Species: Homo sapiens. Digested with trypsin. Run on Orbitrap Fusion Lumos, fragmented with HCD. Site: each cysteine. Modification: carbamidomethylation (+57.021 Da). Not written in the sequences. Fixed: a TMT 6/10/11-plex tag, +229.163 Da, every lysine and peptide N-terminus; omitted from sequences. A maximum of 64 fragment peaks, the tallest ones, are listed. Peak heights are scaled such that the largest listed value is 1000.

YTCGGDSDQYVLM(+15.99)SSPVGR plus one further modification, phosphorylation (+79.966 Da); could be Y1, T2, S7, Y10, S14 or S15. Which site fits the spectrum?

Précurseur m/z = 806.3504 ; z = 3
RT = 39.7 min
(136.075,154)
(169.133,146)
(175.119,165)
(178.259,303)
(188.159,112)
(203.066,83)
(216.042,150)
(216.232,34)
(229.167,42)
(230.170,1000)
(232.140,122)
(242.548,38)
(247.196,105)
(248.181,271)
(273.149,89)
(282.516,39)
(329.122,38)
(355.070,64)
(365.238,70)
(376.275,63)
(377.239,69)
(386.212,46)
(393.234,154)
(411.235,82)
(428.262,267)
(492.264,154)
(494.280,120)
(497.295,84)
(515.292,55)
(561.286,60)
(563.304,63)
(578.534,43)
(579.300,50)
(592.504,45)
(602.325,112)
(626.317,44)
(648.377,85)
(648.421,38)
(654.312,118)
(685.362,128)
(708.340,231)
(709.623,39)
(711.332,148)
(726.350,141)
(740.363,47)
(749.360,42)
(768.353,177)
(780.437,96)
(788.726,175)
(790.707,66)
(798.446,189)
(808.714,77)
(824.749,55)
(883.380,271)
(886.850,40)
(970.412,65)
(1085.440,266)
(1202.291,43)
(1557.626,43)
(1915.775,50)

The modification is on Y10: YTCGGDSDQY(+79.97)VLM(+15.99)SSPVGR. Y10, not S7, is consistent with b(7) at 970.412 and b(8) at 1085.440. The modification must be on Y10, not on S14, to fit y(6) at 602.325 and y(7) at 749.360. Y10, not S15, is consistent with y(5) at 515.292, y(6) at 602.325 and y(7) at 749.360.

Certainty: 99%
Fragment annotation: 136.075 (imm(Y)); 175.119 (y(1)); 216.042 (imm(Y(ph))); 230.170 (intact tag); 232.140 (y(2)); 365.238 (a(1)); 393.234 (b(1)); 411.235 (y(4)-NH3); 428.262 (y(4)); 494.280 (b(2)); 515.292 (y(5)); 602.325 (y(6)); 626.317 (a(3)); 654.312 (b(3)); 685.362 (y(7)-CH4SO); 711.332 (b(4)); 740.363 (a(5)); 749.360 (y(7)); 768.353 (b(5)); 798.446 (y(8)-CH4SO); 883.380 (b(6)); 970.412 (b(7)); 1085.440 (b(8))